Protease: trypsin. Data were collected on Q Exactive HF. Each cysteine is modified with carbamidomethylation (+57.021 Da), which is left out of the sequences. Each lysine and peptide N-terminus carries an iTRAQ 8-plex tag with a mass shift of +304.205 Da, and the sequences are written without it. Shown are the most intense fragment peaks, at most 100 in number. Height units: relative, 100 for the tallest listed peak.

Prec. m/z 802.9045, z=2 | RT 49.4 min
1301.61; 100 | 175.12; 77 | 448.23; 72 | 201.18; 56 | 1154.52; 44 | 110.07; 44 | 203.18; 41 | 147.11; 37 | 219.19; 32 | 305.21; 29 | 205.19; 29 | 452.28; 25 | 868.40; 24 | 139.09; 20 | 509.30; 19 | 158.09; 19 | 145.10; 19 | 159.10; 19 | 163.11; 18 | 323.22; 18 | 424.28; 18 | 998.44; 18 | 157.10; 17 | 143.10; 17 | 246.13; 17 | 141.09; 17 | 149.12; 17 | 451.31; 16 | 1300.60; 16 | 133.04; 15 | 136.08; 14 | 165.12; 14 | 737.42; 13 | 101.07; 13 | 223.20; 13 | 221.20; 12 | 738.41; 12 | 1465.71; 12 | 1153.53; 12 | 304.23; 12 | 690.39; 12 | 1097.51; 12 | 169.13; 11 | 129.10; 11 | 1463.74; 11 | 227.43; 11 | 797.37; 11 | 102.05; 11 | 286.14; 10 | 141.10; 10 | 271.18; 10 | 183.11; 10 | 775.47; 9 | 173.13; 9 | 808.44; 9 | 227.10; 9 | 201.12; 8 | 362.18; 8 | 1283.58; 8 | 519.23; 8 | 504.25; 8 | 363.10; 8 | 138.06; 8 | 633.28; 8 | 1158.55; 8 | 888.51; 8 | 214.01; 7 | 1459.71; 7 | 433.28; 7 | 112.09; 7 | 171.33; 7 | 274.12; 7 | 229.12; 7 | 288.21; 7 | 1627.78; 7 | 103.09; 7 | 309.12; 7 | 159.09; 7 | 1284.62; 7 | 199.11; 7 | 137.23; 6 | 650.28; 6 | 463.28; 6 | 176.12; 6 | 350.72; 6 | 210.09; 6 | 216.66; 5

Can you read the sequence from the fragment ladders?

Precursor neutral mass is 1603.794 Da (m/z 802.9045, charge state 2+).

y ions read from the C-terminal end; the starting point is water plus a proton (19.018):
y1 175.12: +156.10 = R
y2 288.21: +113.09 = L/I
y3 448.23: +160.02 = C(+57.02)
y5 650.28: +202.05 = a gap consistent with D + S
y6 797.37: +147.09 = F
y7 868.40: +71.03 = A
y 1153.53: +285.13 = a gap consistent with E + R, or V + W
Last y ion to MH+: 451.27 = F with the terminal +304.21

The b series goes from the N-terminus, and its starting value is a proton (1.007):
b1 452.28: +451.27 = F with the terminal +304.21
b2 509.30: +57.02 = G
b4 737.42: +228.12 = a gap consistent with D + L/I, or E + V

Putting the steps together: FG{228.12}AF{202.05}CLR. This is not a full sequence. Leu and Ile weigh the same, so both are written L.

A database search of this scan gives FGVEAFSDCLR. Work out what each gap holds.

VE weighs 228.111, for the gap of 228.12.
SD weighs 202.059, for the gap of 202.05.
Its calculated mass is 1603.797 Da, and the precursor gives 1603.794.

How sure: 99%
Fragment ions:
m/z 102.05: imm E
m/z 112.09: imm R-NH3
m/z 133.04: imm C(cam)
m/z 158.09: y1-NH3
m/z 175.12: y1
m/z 271.18: y2-NH3
m/z 286.14: internal-GVE
m/z 288.21: y2
m/z 305.21: cleaved tag
m/z 363.10: internal-SDC
m/z 424.28: a1
m/z 448.23: y3
m/z 452.28: b1
m/z 509.30: b2
m/z 633.28: y5-NH3
m/z 650.28: y5
m/z 737.42: b4
m/z 797.37: y6
m/z 808.44: b5
m/z 868.40: y7
m/z 1153.53: y10